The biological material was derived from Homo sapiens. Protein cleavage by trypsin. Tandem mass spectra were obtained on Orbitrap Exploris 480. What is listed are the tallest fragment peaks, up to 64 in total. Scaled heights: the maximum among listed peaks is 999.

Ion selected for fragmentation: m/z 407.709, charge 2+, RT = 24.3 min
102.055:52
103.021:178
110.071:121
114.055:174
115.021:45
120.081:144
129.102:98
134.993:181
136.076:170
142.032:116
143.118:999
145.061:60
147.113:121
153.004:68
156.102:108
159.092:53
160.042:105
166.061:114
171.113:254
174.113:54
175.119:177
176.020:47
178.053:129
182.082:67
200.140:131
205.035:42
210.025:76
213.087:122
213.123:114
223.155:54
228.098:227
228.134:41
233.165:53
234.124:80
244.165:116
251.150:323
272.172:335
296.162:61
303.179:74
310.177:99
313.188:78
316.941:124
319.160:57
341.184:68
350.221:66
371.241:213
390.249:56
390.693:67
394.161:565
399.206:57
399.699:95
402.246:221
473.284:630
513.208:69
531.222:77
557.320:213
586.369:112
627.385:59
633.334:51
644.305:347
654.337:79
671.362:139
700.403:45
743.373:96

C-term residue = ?
Tyrosine, i.e. Y.

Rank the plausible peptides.
AVIHPDY
Confidence: very high
Alternatives: -

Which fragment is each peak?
[(182.082, "y1"), (394.161, "y3"), (531.222, "y4"), (644.305, "y5"), (743.373, "y6"), (171.113, "b2"), (633.334, "b6"), (513.208, "y4-H2O"), (143.118, "a2"), (350.221, "int. VIH"), (110.071, "Imm-H"), (136.076, "Imm-Y")]

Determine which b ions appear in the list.
b2 and b6.

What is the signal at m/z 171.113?
The signal at m/z 171.113 corresponds to b2, namely the first 2 residues (AV), charge 1+.

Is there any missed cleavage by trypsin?
None.